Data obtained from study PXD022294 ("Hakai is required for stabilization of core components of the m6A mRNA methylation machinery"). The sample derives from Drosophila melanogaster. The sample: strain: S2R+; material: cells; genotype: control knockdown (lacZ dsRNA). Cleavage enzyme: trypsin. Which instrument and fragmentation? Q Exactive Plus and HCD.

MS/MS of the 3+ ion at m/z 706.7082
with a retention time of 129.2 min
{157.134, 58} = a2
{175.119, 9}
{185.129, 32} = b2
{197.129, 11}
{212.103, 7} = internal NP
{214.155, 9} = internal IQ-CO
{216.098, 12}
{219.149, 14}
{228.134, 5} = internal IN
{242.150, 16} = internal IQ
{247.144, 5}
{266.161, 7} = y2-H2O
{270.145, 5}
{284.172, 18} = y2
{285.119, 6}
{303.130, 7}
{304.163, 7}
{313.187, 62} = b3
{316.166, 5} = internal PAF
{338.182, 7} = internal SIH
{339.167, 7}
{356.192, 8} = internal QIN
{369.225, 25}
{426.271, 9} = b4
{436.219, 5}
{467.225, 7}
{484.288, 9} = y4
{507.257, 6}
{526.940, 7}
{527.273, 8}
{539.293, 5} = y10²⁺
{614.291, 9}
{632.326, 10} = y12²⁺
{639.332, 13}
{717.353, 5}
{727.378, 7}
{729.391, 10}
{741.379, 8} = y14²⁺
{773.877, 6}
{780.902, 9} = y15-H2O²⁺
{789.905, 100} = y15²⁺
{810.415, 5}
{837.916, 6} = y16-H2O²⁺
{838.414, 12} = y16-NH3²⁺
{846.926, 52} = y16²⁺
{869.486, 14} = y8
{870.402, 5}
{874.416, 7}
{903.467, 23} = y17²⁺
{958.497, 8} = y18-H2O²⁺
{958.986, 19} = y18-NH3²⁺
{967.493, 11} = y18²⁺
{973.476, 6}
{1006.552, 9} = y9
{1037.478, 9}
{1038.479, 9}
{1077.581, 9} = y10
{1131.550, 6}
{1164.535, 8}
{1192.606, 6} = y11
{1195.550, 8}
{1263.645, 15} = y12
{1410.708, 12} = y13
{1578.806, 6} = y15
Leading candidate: AIQINPAFADAHSNLASIHK
Confidence: firm
Monoisotopic mass: 2117.1018 Da
Precursor mass error: +0.5 ppm
Cleavages seen: 13 of 19
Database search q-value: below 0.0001
Protein match: UDP-N-acetylglucosamine--peptide N-acetylglucosaminyltransferase 110 kDa subunit (sxc, Q7KJA9)
Location: 450-469
Protein's organism: Drosophila melanogaster
Probably mixed in: TNSAYM[Oxidation]LFYER, charge 2, m/z 705.82; its peaks: 175.12 (y1), 216.10 (b2), 303.13 (b3), 304.16 (y2), 467.23 (y3), 614.29 (y4), 727.38 (y5), 874.42 (y6), 1037.48 (y7), 1195.55 (y9)